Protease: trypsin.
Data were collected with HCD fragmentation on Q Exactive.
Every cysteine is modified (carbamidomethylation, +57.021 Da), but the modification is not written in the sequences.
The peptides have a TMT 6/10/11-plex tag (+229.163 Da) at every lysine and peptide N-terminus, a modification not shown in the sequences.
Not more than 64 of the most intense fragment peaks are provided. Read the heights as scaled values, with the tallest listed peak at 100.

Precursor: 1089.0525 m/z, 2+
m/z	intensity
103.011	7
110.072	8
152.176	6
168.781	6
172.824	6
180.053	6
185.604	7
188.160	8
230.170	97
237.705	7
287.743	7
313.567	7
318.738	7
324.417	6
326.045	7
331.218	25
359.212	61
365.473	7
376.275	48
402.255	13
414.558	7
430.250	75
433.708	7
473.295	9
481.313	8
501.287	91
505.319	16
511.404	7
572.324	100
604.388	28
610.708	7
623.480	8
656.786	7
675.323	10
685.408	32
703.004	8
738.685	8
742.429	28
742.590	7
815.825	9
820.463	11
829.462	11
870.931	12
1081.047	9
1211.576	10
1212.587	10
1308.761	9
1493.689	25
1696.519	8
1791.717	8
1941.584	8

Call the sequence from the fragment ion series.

The precursor ion at m/z 1089.0525 carries charge 2+, so its neutral mass is 2176.090 Da.

From the C-terminus, the y series, with water plus one proton (19.018) as its origin:
y1 376.275: +357.257 = K(+229.16)
y2 505.319: +129.044 = E
y3 604.388: +99.069 = V
y5 820.463: +216.075 = tentatively D + T, or E + S, order unknown
y? 1211.576: +391.113 = an unread stretch
Step from the final y ion to the whole peptide (MH+): 965.52 = an unread stretch

b ladder, read from the N-terminal end, beginning with a proton (1.007):
b1 359.212: +358.205 = E with the terminal +229.16
b2 430.250: +71.038 = A
b3 501.287: +71.037 = A
b4 572.324: +71.037 = A
b5 685.408: +113.084 = L/I
b6 742.429: +57.021 = G
b7 829.462: +87.033 = S

From b 829.462, y 1211.576 and the neutral mass: 137.07 = H

These steps get as far as EAAALGSH[391.113][216.075]VEK, leaving the gaps open. Any L could be I.

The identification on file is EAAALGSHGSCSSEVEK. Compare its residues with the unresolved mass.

GSC(cam)S accounts for the 391.113 gap (calc. 391.116).
SE accounts for the 216.075 gap (calc. 216.075).
Calculated mass 2176.084 Da; observed 2176.090 Da.

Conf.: 99%
Fragment ions: 110.072 (imm H); 230.170 (intact tag); 331.218 (a1); 359.212 (b1); 376.275 (y1); 402.255 (a2); 430.250 (b2); 473.295 (a3); 501.287 (b3); 505.319 (y2); 572.324 (b4); 604.388 (y3); 685.408 (b5); 742.429 (b6); 820.463 (y5); 829.462 (b7); 1211.576 (y9); 1212.587 (y9 iso1)